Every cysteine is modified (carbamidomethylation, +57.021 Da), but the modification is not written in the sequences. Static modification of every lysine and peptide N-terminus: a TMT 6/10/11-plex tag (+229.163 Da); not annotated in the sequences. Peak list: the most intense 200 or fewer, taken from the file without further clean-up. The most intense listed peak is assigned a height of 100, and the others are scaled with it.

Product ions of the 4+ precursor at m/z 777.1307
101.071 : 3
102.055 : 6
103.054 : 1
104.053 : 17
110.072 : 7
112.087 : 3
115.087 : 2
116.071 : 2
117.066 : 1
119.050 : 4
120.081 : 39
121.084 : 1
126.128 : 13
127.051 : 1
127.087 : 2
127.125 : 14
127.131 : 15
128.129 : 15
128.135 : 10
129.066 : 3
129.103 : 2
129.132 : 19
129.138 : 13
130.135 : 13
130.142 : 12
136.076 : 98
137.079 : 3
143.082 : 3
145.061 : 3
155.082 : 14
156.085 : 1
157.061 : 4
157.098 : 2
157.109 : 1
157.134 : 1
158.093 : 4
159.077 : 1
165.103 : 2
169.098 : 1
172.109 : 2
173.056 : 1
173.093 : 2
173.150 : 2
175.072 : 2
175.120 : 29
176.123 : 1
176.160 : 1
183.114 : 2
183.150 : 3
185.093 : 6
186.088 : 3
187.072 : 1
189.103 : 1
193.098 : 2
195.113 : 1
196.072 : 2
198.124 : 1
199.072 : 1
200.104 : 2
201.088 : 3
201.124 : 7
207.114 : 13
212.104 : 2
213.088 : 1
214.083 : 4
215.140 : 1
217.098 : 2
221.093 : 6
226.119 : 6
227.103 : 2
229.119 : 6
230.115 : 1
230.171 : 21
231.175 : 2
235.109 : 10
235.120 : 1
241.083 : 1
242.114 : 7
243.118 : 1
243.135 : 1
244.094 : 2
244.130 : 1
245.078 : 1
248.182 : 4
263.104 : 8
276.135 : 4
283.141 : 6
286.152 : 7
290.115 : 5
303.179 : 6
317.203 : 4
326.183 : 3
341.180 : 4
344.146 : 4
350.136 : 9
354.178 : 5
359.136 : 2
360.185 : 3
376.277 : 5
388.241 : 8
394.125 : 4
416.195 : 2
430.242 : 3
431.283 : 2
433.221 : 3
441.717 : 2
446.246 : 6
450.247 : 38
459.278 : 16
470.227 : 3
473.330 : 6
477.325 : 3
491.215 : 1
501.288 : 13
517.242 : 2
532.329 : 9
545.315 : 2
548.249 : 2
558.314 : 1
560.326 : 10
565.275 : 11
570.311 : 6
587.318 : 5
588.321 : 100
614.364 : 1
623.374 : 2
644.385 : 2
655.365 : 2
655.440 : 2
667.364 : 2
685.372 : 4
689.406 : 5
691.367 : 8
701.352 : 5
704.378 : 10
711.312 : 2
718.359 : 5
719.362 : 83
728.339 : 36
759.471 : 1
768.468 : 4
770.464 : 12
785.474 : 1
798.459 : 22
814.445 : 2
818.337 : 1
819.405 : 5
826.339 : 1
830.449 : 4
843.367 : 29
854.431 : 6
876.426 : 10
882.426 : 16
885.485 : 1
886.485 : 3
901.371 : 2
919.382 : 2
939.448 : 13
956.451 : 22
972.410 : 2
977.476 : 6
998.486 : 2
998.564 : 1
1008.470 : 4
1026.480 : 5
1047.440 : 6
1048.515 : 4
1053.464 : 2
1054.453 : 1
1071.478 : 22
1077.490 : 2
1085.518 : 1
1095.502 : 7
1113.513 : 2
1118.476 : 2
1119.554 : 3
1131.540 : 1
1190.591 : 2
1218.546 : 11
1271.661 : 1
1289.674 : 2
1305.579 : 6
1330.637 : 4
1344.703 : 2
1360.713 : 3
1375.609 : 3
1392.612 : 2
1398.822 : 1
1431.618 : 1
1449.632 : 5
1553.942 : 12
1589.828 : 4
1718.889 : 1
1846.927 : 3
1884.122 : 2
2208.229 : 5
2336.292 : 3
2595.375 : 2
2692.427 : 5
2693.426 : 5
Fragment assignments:
  588.321 b4
  136.076 imm. Y
  175.120 y1
  798.459 b6
  230.171 cleaved tag
  129.132 tag reporter
  104.053 imm. M
  128.129 tag reporter
  127.131 tag reporter
  127.125 tag reporter
  501.288 b3
  129.138 tag reporter
  130.135 tag reporter
  126.128 tag reporter
  770.464 a6
  130.142 tag reporter
  876.426 y8
  560.326 a4
  704.378 y6
  128.135 tag reporter
  350.136 YAD internal
  532.329 y4
  226.119 PGA internal
  283.141 PGAG internal
  977.476 y9
  570.311 b4-18
  354.178 PGAGA internal
  819.405 y7
  1048.515 y10
  158.093 y1-17
  685.372 b5
  1119.554 y11
  137.079 imm. Y M+1
  186.088 GAG internal
  112.087 imm. R-17
  667.364 b5-18
  517.242 PGAGAY internal
  200.104 AGA internal
  231.175 cleaved tag M+1
  212.104 TAG-18 internal
  1077.490 y23^2
  1190.591 y12
  157.109 y1-18
  230.115 TAG internal
  176.123 y1 M+1
  244.130 AAT internal
Proposed sequence: VGDSPIPGAGAYADDTAGAAAATGN[Deamidated]GDILMR [fairly confident]
Modified residues: deamidation on N25
Chemical formula: C128[13C]4H210N35[15N]O48S
Calculated monoisotopic mass: 3104.4923 Da
Intensity explained: 41%
Cleavages seen: 14 of 30
Protein match: N(4)-(beta-N-acetylglucosaminyl)-L-asparaginase (AGA, P20933)
Position in protein: 235-265
Organism: Homo sapiens
Precursor neutral mass: 3104.494 Da

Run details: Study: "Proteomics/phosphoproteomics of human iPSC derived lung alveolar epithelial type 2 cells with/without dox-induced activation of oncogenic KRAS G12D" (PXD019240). This sample is of Homo sapiens origin. The sample: strain: iPSC line with NKX2-1 GFP and SFTPC tdTomato reporters; material: iPSC-derived alveolar epithelial type 2 cells; genotype: doxycycline-inducible KRAS G12D in AAVS1; extract: whole proteome; tmt mix: doxycycline vs vehicle. The protease here was trypsin. The peptides were measured on Q Exactive HF-X. Note that fragments of known charge are reported as if singly charged.